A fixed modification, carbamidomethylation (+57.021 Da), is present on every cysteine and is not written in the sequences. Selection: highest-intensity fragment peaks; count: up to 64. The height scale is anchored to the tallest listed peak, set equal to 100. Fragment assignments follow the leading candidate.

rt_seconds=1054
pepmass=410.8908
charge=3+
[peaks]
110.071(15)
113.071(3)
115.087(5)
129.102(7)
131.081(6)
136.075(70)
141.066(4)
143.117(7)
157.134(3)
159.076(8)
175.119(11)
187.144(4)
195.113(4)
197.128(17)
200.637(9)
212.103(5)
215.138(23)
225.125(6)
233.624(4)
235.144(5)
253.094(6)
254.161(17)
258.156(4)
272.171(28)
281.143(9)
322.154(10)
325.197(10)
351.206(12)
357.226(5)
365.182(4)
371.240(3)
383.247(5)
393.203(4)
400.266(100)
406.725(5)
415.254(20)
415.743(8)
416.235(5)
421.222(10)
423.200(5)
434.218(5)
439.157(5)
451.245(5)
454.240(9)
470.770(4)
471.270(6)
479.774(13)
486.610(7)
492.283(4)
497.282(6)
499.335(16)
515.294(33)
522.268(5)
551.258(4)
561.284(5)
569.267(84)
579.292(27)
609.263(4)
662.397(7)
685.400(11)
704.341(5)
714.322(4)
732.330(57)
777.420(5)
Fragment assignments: y3 400.27, y3++ 200.64, y4 499.34, y5 662.40, y6 777.42, b2 254.16, b3 325.20, b4 454.24, b5 569.27, b6 732.33, y1-H2O 129.10, b5-H2O 551.26, b6-H2O 714.32, internal VP 197.13, imm. Y 136.08
Potential peptides: {"RPAEDYVPRK": "almost certain"}
Precursor error: -0.9 ppm
Cleavages seen: 6 of 9
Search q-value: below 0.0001
Residues whose order the peaks leave open: R1-P2, P8-K10

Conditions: Species in the dataset: Homo sapiens and Mus musculus. Sample details: strain: C57BL/6; material: cerebellum; genotype: wild type; extract: whole tissue lysate (8 M urea); method: Orbitrap Exploris 480. The digest was prepared with trypsin. Ion dissociation was performed by HCD.